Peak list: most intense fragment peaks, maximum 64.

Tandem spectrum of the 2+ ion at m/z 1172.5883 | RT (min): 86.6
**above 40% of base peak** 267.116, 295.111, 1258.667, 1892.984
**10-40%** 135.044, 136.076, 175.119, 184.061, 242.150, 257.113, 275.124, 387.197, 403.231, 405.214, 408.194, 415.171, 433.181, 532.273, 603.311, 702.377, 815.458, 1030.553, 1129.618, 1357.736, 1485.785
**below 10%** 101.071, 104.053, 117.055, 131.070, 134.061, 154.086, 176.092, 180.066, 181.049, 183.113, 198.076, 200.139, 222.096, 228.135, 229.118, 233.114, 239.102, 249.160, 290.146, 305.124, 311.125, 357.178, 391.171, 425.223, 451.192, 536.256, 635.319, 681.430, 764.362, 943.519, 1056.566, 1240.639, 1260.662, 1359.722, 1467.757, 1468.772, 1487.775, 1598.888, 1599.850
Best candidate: LNIEYGASHTEIKIDGDNNIK
Est. probability: 35%
Peak identities:
136.076 imm(Y)
200.139 a2
228.135 b2
603.311 y5
1129.618 y10
1258.667 y11
1359.722 y12

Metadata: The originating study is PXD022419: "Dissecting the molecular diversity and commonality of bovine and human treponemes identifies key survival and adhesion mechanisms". The protease here was trypsin. The measurements were made on Q Exactive.